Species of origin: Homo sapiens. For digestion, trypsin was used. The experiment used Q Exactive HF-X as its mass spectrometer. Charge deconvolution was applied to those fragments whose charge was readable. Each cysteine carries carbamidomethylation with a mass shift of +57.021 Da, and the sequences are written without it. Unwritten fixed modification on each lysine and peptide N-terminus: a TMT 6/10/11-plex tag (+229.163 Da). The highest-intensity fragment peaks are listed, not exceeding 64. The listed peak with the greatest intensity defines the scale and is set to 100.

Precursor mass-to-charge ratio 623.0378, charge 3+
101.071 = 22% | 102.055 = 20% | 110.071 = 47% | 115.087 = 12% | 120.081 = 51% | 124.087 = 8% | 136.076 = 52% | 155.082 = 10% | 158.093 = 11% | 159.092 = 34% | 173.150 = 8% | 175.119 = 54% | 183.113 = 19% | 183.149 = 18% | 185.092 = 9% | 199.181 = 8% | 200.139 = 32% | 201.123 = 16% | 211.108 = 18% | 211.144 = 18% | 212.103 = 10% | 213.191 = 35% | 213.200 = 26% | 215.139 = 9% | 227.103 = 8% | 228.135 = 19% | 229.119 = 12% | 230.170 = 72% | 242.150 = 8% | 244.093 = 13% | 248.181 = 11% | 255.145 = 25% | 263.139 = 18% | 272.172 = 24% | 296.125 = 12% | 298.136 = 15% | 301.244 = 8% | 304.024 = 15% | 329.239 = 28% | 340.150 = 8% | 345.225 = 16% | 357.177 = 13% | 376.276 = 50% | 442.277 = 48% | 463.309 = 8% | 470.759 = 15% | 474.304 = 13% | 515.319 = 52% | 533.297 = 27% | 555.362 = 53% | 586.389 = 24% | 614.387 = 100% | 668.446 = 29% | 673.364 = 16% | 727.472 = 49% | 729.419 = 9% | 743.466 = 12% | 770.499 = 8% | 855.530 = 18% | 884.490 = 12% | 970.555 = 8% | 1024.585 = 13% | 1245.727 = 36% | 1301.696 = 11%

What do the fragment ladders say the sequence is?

The neutral mass calculated from the precursor m/z 623.0378 and charge 3+ is 1866.092 Da.

In the y series, reading runs from the C-terminus and begins at water plus a proton (19.018):
y1 175.119: +156.101 = R
y2 272.172: +97.053 = P
y4 442.277: +170.105 = a gap (could be A + V, or G + L/I, in either order)
y5 555.362: +113.085 = L/I
y6 668.446: +113.084 = L/I
Step from the final y ion to the whole peptide (MH+): 1198.65 = a gap, not read here

The b series goes from the N-terminus, and its starting value is a proton (1.007):
b1 329.239: +328.232 = V with the terminal +229.16
b2 515.319: +186.080 = W
b3 614.387: +99.068 = V
b4 727.472: +113.085 = L/I
b5 855.530: +128.058 = Q
b6 970.555: +115.025 = D

Given the precursor mass, the b ion at 970.555 and the y ion at 668.446 break bonds that are 229.11 apart: a gap (could be Q + T, in either order)

Putting the steps together: VWVLQD[gap 229.11]LL[gap 170.105]PR. This is not a full sequence. I and L are not distinguished.

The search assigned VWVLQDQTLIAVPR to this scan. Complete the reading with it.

QT weighs 229.106, for the gap of 229.11.
AV weighs 170.106, for the gap of 170.105.
The peptide's calculated mass is 1866.093 Da.

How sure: 99%
Marked peaks:
  614.387 b3
  230.170 whole tag
  175.119 y1
  555.362 y5
  515.319 b2
  727.472 b4
  442.277 y4
  159.092 immonium W
  668.446 y6
  329.239 b1
  255.145 y2-NH3
  272.172 y2
  586.389 a3
  101.071 immonium Q
  855.530 b5
  357.177 internal-LQD
  158.093 y1-NH3
  301.244 a1
  970.555 b6